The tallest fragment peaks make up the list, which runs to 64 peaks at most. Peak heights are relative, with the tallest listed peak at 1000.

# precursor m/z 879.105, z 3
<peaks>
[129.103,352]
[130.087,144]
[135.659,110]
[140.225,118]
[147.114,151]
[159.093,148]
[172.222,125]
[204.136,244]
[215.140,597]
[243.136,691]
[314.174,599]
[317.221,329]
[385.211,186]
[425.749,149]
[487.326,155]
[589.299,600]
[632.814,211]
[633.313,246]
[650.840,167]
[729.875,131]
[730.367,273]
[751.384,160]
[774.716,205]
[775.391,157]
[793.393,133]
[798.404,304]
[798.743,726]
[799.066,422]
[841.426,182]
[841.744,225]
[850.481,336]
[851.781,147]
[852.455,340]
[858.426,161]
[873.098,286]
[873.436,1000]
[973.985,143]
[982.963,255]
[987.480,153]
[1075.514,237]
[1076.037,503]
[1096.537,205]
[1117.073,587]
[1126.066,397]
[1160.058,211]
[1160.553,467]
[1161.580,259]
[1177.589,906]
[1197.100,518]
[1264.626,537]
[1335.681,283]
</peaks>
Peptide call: LEAATGKGEKEWASPDDYRVDLGK
Confidence: 0.99
PTMs: none | Formula: C115H179N31O40 | Bond coverage: 11 of 23 | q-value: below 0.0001 | Source protein: CRISPR-associated protein Csh2 (DEACI_0126, A0A8S0XCT7) | Position in protein: 260-283 | Order taken from the database: L1-E2, T5-K7, G8-W12, P15-D17, Y18-D21
Assigned peaks:
<peaks>
[129.103,352] "y1-H2O"
[130.087,144] "y1-NH3"
[135.659,110] "none"
[140.225,118] "none"
[147.114,151] "y1"
[159.093,148] "imm W"
[172.222,125] "none"
[204.136,244] "y2"
[215.140,597] "a2"
[243.136,691] "b2"
[314.174,599] "b3"
[317.221,329] "y3"
[385.211,186] "b4"
[425.749,149] "y7++"
[487.326,155] "none"
[589.299,600] "y10++"
[632.814,211] "y11++"
[633.313,246] "y11++ isotope"
[650.840,167] "b12++"
[729.875,131] "b14++"
[730.367,273] "none"
[751.384,160] "none"
[774.716,205] "none"
[775.391,157] "none"
[793.393,133] "none"
[798.404,304] "y22+++"
[798.743,726] "y22+++ isotope"
[799.066,422] "none"
[841.426,182] "none"
[841.744,225] "none"
[850.481,336] "y7"
[851.781,147] "none"
[852.455,340] "none"
[858.426,161] "none"
[873.098,286] "parent-H2O+++"
[873.436,1000] "parent-NH3+++"
[973.985,143] "y17-H2O++"
[982.963,255] "y17++"
[987.480,153] "none"
[1075.514,237] "none"
[1076.037,503] "none"
[1096.537,205] "none"
[1117.073,587] "y20-H2O++"
[1126.066,397] "y20++"
[1160.058,211] "b21++"
[1160.553,467] "y10-NH3"
[1161.580,259] "y21++"
[1177.589,906] "y10"
[1197.100,518] "y22++"
[1264.626,537] "y11"
[1335.681,283] "y12"
</peaks>

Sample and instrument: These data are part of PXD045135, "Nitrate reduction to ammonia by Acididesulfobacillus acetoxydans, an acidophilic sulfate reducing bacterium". Derived from Acididesulfobacillus acetoxydans. Experimental condition: strain: DSM 29876; material: cells; medium: anoxic basal medium with glycerol and yeast extract; time: mid-exponential phase; treatment: nitrate as electron acceptor (20 mM nitrate). The digestion used trypsin. Instrument: Orbitrap Exploris 480, HCD.